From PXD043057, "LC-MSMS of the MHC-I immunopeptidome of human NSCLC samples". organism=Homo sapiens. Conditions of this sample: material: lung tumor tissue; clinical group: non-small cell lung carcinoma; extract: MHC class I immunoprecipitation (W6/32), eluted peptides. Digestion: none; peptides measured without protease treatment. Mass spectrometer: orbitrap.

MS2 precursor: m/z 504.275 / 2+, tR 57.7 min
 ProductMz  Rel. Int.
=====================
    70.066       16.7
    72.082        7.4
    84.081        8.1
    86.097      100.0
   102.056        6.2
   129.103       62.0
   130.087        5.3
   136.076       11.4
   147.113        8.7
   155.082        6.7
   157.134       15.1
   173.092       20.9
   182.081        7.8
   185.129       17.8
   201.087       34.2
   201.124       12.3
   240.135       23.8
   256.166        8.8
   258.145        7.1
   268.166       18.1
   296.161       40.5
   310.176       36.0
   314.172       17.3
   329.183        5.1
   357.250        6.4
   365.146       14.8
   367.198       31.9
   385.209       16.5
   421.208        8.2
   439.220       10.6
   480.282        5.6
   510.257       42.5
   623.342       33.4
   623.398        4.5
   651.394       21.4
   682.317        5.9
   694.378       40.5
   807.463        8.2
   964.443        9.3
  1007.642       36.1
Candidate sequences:
- EAIALAEKY (99%)
Monoisotopic mass: 1006.5335 Da
Share of listed intensity explained: 70%
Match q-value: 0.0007
Protein's organism: Homo sapiens
Observed mass: 1006.535 Da
Order not fixed by the main ion series: E1-A2
Matched peaks:
m/z 182.081: y_1
m/z 310.176: y_2
m/z 439.220: y_3
m/z 510.257: y_4
m/z 623.342: y_5
m/z 694.378: y_6
m/z 807.463: y_7
m/z 201.087: b_2
m/z 314.172: b_3
m/z 385.209: b_4
m/z 421.208: y_3-H2O
m/z 296.161: b_3-H2O
m/z 367.198: b_4-H2O
m/z 480.282: b_5-H2O
m/z 102.056: a_1
m/z 173.092: a_2
m/z 157.134: int. AI-CO
m/z 185.129: int. AI
m/z 240.135: int. EK-H2O
m/z 256.166: int. AIA
m/z 258.145: int. EK
m/z 329.183: int. AEK
m/z 84.081: imm(K-NH3)
m/z 86.097: imm(L/I)
m/z 136.076: imm(Y)